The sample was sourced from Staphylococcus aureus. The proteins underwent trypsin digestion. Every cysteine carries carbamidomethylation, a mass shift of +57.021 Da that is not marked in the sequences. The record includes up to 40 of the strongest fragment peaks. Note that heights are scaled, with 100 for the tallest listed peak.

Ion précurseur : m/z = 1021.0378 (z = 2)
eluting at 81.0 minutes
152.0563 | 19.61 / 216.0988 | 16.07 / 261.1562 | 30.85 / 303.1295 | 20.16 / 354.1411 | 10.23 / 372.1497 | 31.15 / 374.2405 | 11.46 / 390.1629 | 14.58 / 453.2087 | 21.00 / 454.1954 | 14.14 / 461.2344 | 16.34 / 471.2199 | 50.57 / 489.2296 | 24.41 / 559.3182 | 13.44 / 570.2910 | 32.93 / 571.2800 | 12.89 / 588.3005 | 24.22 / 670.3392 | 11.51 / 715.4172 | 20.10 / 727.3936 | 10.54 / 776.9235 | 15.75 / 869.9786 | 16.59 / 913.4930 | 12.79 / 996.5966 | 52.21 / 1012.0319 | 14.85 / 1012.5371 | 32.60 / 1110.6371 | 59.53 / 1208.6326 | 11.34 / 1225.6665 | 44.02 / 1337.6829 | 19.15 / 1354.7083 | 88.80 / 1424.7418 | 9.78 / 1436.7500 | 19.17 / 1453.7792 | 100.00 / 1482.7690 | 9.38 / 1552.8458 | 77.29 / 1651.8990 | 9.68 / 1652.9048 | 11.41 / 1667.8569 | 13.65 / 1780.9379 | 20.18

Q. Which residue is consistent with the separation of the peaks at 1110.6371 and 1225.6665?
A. They sit 115.0294 apart, and that matches aspartate (D) (residue mass 115.0269).

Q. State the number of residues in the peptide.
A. Peptide length = 19 residues.

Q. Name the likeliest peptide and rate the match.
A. TNSSVVVEDNPAIRGQINK, probability 99%

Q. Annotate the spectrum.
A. y13 at 1453.78, y12 at 1354.71, y14 at 1552.85, y10 at 1110.64, y9 at 996.60, b5-H2O at 471.22, y11 at 1225.67, b6-H2O at 570.29, p-H2O 2+ iso1 at 1012.54, b4-H2O at 372.15, y2 at 261.16, b5 at 489.23, b6 at 588.30, b17 at 1780.94, b3 at 303.13, y6 at 715.42, y13-NH3 at 1436.75, y12-NH3 at 1337.68, y16 2+ at 869.98, a5 at 461.23, b2 at 216.10, y14 2+ at 776.92, p-H2O 2+ at 1012.03, b4 at 390.16, y5 at 559.32, y17 2+ at 913.49, b7-NH3 at 670.34, y3 at 374.24, y11-NH3 at 1208.63, y13 2+ at 727.39, b14 at 1482.77

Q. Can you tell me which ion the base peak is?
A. You are looking at y13 at m/z 1453.7792, which corresponds to the last 13 residues (VEDNPAIRGQINK), charge 1+.